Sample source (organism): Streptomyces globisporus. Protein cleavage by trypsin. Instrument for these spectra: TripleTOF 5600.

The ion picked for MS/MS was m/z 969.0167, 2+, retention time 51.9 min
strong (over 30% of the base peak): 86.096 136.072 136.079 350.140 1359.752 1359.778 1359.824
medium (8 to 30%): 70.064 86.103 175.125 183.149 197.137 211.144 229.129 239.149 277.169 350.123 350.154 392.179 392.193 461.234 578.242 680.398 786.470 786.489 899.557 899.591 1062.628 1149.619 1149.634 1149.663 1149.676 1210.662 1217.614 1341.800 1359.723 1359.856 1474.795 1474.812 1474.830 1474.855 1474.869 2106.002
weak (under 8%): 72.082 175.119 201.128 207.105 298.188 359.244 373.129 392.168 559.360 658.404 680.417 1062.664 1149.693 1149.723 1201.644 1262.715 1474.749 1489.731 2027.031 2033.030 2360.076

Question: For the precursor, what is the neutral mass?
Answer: It comes to 1936.019 Da, via (m/z − 1.00728) × 2.

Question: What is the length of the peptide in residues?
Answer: Its length is 17 residues.

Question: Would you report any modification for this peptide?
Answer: No modifications to list.

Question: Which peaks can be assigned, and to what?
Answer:
- 175.119: y1 +R
- 359.244: y3 +LA
- 559.360: y5 +SL
- 786.489: y7 +QV
- 899.557: y8 +L
- 1062.628: y9 +Y
- 1149.663: y10 +S
- 1359.778: y12 +PI
- 680.398: y12++
- 1474.830: y13 +D
- 350.140: b3 +DAY
- 578.242: b5 +LD
- 229.129: y2-NH3
- 1341.800: y12-H2O
- 392.179: YLD internal
- 70.064: imm P
- 72.082: imm V
- 86.096: imm L/I

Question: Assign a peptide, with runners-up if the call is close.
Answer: DAYLDPISYLQVSLLAR, very high, 99%

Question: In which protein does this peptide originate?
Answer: Phosphoenolpyruvate carboxylase (ppc, A0A927BHP2), residues 859 to 875.